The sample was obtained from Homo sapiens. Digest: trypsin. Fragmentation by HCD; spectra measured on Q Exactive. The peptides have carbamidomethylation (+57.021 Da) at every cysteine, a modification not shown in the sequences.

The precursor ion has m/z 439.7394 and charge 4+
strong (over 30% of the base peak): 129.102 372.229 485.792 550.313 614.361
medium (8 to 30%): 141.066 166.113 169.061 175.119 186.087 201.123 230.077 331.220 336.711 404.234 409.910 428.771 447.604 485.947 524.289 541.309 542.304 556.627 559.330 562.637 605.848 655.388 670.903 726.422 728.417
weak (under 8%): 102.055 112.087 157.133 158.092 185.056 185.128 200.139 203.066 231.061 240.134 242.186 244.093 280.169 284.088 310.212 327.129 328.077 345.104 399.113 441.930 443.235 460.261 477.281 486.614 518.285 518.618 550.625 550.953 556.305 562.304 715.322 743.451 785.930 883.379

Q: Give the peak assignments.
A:
102.055,Imm-E
112.087,Imm-R-NH3
157.133,int. IA-CO
158.092,a2
166.113,y2++
169.061,b2-NH3
175.119,y1
185.128,int. IA
186.087,b2
203.066,int. DD-CO
230.077,int. ND
231.061,int. DD
242.186,int. LK
244.093,int. EN
280.169,y4++
284.088,b3-NH3
331.220,y2
336.711,y5++
345.104,int. NDD
372.229,y6++
399.113,b4-NH3
409.910,y10+++
428.771,y7++
443.235,y3-NH3
447.604,y11+++
460.261,y3
477.281,y8-NH3++
485.792,y8++
485.947,y12+++
524.289,y13+++
541.309,y9-H2O++
542.304,y4-NH3
550.313,y9++
559.330,y4
562.304,y14+++
562.637,y14+++ isotope
605.848,y10-NH3++
614.361,y10++
655.388,y5-NH3
670.903,y11++
726.422,y6-NH3
728.417,y12++
743.451,y6
785.930,y13++
883.379,b8-NH3

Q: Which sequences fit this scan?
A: ANDDLKENIAIVERR
Confidence in the match: high, 99%
Other possibilities: -

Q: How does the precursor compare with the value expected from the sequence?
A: Against the calculated m/z of 439.7392, the error is +0.6 ppm.

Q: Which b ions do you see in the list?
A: b2.

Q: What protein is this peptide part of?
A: Myosin-6 (MYH6, P13533), residues 1665 to 1679 (shared; other genes: 1).